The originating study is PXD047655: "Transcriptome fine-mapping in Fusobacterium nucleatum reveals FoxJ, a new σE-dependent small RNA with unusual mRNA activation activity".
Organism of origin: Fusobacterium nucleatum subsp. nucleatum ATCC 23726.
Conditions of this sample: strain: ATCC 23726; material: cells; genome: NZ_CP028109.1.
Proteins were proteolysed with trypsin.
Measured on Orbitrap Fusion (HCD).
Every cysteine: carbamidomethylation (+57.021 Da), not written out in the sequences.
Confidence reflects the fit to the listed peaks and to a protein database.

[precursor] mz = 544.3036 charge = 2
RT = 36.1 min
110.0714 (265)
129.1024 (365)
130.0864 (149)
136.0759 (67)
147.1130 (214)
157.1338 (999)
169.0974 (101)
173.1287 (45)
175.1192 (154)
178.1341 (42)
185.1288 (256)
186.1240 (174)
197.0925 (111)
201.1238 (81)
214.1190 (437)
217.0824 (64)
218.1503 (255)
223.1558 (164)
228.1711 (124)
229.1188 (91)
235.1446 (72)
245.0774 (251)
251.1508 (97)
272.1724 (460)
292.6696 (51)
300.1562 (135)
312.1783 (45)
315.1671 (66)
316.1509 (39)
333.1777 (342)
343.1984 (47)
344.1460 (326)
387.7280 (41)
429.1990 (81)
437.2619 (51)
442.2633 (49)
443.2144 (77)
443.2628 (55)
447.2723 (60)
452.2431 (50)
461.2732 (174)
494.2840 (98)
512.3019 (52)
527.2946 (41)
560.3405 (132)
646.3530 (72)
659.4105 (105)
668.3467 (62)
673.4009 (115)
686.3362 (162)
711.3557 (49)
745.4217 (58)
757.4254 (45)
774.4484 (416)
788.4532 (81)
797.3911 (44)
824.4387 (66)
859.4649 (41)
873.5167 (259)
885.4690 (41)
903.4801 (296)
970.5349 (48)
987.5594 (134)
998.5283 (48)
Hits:
* AIDEVVKN(deam)AK (very strong)
PTMs: deamidation on N8
Formula: C47H82N12O17
Calculated mass: 1086.5921 Da
Precursor error: +0.5 ppm
Share of listed intensity explained: 47%
Bond coverage: 8 of 9
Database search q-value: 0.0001
Species: Fusobacterium nucleatum
Precursor neutral mass: 1086.593 Da
Order taken from the database: A1-I2
Peak assignments: 147.1130 = y1 +K; 218.1503 = y2 +A; 333.1777 = y3 +N(deam); 461.2732 = y4 +K; 560.3405 = y5 +V; 659.4105 = y6 +V; 788.4532 = y7 +E; 903.4801 = y8 +D; 452.2431 = y8++; 185.1288 = b2 +AI; 300.1562 = b3 +D; 429.1990 = b4 +E; 129.1024 = y1-H2O; 130.0864 = y1-NH3; 201.1238 = y2-NH3; 315.1671 = y3-H2O; 316.1509 = y3-NH3; 443.2628 = y4-H2O; 885.4690 = y8-H2O; 157.1338 = a2; 343.1984 = internal-VKN(deam); 344.1460 = internal-DEV; 443.2144 = internal-DEVV